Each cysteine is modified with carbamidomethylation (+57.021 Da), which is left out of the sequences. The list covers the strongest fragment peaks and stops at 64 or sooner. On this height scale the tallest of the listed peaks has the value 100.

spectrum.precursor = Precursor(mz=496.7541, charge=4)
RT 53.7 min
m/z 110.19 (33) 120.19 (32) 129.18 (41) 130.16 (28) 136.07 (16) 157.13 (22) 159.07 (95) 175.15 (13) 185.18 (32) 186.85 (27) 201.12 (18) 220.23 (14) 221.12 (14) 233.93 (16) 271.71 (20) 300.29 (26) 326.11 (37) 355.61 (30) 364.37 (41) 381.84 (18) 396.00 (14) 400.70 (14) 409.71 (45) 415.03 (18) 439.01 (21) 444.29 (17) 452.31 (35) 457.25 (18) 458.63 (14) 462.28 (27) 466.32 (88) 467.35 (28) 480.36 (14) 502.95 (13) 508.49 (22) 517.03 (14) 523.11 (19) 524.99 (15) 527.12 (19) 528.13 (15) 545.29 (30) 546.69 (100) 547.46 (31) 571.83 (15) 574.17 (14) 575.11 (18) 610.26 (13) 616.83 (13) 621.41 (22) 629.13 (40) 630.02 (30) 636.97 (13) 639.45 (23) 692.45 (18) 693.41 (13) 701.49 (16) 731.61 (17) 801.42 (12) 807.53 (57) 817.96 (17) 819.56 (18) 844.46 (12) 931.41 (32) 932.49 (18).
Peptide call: HFREFTLPLDEHDLSK
ID confidence: 0.99
Other possibilities: n/a
PTMs: none
Molecular formula: C90H134N24O27
Calculated mass: 1982.9850 Da
Precursor error: +1.1 ppm
Explained intensity: 34%
Matched peaks:
* 546.69 = b13³⁺
* 466.32 = b7²⁺
* 409.71 = b6²⁺
* 129.18 = y1-H2O
* 629.13 = b10²⁺
* 110.19 = imm. H
* 120.19 = imm. F
* 931.41 = b7
* 462.28 = y4
* 300.29 = y5²⁺
* 527.12 = y9²⁺
* 819.56 = b13²⁺
* 932.49 = b7+i
* 444.29 = y4-H2O
* 801.42 = b6-NH3

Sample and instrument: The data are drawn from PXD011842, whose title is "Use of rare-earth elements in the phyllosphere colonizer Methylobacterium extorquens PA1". The origin of the sample is Methylorubrum extorquens PA1. Conditions of this sample: strain: PA1; material: bacterial cells. Peptides were generated by digestion with trypsin. Acquisition details: instrument Orbitrap Fusion, fragmentation HCD. MS2 resolution: low (0.5 m/z tolerance).